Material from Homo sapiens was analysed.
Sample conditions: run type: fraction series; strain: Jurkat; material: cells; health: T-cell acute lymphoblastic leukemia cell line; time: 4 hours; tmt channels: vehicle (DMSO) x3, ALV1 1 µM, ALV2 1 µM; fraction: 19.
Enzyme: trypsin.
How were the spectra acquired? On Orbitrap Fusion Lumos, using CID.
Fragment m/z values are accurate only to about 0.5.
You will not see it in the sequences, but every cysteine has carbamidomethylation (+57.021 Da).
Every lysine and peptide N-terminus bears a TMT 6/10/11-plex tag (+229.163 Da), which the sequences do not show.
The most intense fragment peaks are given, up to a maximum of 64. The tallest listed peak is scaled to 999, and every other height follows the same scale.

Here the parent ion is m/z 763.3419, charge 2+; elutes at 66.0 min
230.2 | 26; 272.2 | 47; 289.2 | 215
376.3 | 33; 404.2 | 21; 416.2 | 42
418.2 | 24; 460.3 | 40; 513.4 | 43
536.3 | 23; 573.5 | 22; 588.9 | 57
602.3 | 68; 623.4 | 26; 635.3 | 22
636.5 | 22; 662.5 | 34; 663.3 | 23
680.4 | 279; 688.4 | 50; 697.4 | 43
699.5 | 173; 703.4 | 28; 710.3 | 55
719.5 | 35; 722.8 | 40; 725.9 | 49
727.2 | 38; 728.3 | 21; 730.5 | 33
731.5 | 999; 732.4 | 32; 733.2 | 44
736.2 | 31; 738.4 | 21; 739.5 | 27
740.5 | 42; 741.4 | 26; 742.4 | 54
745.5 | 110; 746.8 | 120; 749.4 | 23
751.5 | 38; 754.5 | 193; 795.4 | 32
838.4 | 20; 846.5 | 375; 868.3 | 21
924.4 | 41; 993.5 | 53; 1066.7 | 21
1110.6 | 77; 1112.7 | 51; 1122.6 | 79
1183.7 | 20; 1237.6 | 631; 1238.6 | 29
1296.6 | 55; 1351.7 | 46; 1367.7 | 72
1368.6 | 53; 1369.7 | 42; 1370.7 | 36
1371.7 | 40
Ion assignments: b4+ = 731.5, b8+ = 1237.6, b5+ = 846.5, y5+ = 680.4, y2+ = 289.2, prec-H2O++ = 754.5, b7+ = 1122.6, y9+ = 1110.6, b3+ = 602.3, b6+ = 993.5, y2-NH3+ = 272.2, b9+ = 1351.7, b1+ = 416.2, y7+ = 924.4, y5-H2O+ = 662.5, b4+ isotope = 732.4, y6+ = 795.4, b8+ isotope = 1238.6, a4+ = 703.4, y3+ = 404.2
First choice: WGEEDFEDNR 0.99
Modified residues: only the fixed ones
Theoretical neutral mass: 1524.6684 Da
Share of listed intensity explained: 64%
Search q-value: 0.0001
Protein: DEP domain-containing protein 1B (DEPDC1B, Q8WUY9)
Protein positions: 92-101
Species: Homo sapiens
Observed mass: 1524.669 Da
Order taken from the database: G2-E3